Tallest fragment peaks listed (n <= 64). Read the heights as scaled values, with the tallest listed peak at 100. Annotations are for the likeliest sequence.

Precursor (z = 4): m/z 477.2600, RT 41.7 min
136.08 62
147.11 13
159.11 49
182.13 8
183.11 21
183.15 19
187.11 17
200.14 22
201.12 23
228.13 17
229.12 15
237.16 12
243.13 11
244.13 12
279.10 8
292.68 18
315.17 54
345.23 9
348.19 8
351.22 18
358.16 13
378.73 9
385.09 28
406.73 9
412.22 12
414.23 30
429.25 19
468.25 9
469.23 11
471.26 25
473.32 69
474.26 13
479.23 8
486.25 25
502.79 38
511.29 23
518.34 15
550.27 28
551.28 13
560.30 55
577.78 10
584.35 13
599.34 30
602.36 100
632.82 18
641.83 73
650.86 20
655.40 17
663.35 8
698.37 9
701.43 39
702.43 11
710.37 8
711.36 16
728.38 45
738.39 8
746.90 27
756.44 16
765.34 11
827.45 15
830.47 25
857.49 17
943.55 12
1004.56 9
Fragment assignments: 136.08 (immonium Y); 147.11 (y1); 159.11 (a2); 187.11 (b2); 200.14 (VQ-CO internal); 228.13 (VQ internal); 279.10 (YD internal); 315.17 (b3); 378.73 (y6++); 414.23 (b4); 429.25 (y7++); 502.79 (y8++); 511.29 (b5); 518.34 (y4); 560.30 (y9++); 632.82 (y10-H2O++); 641.83 (y10++); 655.40 (y5); 698.37 (y11++); 738.39 (y12-NH3++); 746.90 (y12++); 756.44 (y6); 857.49 (y7); 1004.56 (y8)
Suggested sequence: SVQVPIYDFTTHSRKK, probability 0.99
Molecular formula: C86H136N24O25
Calculated mass: 1905.0108 Da
Intensity explained: 44%
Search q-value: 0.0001
Measured neutral mass: 1905.011 Da
Stretches of unproven order: S1-V2, S13-K15
Probable co-eluting peptide: KDLEIEVEGLRK, charge 3, m/z 476.94; its peaks: 244.13 (b2); 473.32 (y4); 486.25 (b4); 599.34 (b5); 602.36 (y5); 701.43 (y6); 728.38 (b6); 827.45 (b7); 830.47 (y7); 943.55 (y8)

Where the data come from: The material is from Mus musculus. The study asks which proteins bind ARAF in NRAS-mutated mouse melanoma cells. Endogenous ARAF was immunoprecipitated from ARAF-only cells (BRAF and CRAF double knockout, 5 replicates) and from control cells with shRNA knockdown of ARAF (4 replicates). The immune complexes were compared by label-free quantitative LC-MS/MS. Recorded for this sample: strain: NRAS-mutated mouse melanoma cells; material: cultured melanoma cells; medium: HAM F-12 with 10% fetal bovine serum; extract: anti-ARAF immunoprecipitation, on-bead tryptic digest. The protein sample was treated with trypsin for digestion. Instrument: Q Exactive HF-X, HCD.